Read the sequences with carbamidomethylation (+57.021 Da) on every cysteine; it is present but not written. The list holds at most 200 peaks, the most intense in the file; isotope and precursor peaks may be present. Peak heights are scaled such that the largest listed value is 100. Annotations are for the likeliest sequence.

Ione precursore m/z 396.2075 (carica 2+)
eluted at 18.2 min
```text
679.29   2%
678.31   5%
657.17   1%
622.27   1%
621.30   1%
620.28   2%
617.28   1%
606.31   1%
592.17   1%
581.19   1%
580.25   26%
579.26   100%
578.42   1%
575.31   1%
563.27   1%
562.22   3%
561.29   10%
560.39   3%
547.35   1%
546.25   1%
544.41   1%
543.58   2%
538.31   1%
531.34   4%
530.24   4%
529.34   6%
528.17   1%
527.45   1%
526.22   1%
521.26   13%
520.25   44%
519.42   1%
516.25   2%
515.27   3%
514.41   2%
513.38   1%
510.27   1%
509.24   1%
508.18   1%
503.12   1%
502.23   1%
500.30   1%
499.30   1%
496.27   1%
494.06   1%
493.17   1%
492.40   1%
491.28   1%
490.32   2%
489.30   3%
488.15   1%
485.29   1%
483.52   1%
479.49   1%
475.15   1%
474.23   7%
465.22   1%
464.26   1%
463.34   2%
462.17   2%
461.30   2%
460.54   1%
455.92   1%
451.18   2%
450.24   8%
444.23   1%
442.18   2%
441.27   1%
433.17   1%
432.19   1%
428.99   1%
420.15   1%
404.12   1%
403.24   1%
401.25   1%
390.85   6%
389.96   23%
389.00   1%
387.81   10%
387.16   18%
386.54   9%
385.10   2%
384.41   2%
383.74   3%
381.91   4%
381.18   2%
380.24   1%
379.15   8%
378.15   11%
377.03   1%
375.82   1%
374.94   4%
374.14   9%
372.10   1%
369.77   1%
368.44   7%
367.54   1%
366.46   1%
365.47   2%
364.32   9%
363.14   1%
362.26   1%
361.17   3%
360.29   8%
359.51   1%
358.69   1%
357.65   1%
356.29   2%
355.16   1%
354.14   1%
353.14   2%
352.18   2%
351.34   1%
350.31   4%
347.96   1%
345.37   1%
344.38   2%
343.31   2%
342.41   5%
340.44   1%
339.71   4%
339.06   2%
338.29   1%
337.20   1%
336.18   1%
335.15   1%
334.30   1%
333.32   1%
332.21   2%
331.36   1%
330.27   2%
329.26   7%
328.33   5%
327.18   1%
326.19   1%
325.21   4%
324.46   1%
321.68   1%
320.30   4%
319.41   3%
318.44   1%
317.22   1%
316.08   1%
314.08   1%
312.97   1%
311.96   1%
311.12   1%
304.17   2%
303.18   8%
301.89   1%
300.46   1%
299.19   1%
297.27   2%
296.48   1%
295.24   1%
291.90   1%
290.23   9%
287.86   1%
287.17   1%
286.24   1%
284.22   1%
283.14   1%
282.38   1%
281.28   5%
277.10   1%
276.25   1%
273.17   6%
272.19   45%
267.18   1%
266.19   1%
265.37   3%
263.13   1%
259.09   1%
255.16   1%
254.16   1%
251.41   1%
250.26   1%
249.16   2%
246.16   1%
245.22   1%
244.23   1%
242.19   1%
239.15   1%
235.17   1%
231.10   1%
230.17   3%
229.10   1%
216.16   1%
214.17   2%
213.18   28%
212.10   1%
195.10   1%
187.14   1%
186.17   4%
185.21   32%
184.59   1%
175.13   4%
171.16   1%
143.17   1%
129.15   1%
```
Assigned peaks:
* 175.13 = y1
* 185.21 = a2
* 213.18 = b2
* 290.23 = y5++
* 303.18 = y3
* 387.16 = precursor-H2O++
* 450.24 = y4
* 451.18 = y4 iso1
* 489.30 = b4
* 561.29 = y5-H2O
* 579.26 = y5
* 580.25 = y5 iso1
* 678.31 = y6
* 679.29 = y6 iso1
Top candidate: LVEM[Oxidation]GAR, probability 0.95
Backbone bonds with an ion: 5 of 6; From protein: Fatty acid oxidation complex subunit alpha (fadJ, Q8XCP2); Species: Escherichia coli; Measured neutral mass: 790.400 Da; Order taken from the database: G5-A6

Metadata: Sampled organism(s): Escherichia coli. Experimental condition: method: C18 nanoLC, Orbitrap Fusion Lumos, positive mode, DDA CID. Enzyme: trypsin. Fragmentation type: CID. Fragment m/z values are accurate only to about 0.5.